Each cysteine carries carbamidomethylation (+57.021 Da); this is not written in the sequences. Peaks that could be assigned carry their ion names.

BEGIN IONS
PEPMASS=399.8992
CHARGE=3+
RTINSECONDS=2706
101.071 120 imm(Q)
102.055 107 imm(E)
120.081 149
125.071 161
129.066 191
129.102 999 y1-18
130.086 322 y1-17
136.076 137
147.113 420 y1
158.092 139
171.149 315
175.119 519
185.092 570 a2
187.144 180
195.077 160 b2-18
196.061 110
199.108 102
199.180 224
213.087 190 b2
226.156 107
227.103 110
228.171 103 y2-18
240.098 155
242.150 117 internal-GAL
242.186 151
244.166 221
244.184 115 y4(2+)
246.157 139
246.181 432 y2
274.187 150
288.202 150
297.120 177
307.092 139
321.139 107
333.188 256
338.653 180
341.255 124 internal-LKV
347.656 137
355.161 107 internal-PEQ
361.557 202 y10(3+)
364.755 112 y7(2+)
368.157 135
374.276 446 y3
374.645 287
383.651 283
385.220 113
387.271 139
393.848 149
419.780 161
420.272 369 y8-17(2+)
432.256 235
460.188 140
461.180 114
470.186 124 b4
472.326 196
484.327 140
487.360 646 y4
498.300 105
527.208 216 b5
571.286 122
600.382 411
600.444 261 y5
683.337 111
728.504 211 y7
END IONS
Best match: DPEQGALLKVK, 99%
PTMs: none; Molecular formula: C53H92N14O17; Theoretical neutral mass: 1196.6765 Da; Matched intensity: 47%; Measured neutral mass: 1196.676 Da; Order not fixed by the main ion series: E3-Q4

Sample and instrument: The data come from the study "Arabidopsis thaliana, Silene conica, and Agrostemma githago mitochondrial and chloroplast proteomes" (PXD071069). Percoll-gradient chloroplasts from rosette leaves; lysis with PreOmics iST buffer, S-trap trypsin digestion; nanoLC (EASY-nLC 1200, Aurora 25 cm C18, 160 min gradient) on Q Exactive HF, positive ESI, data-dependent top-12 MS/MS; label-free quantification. Conditions of this sample: organism: Arabidopsis thaliana; strain: Col-0; material: purified chloroplasts from rosette leaves; time: about 9 weeks after sowing; medium: potting mix, short day (10 h light); extract: PreOmics iST lysis, S-trap tryptic digest. The proteins were cleaved with trypsin. MS/MS on Q Exactive HF, fragmentation by HCD.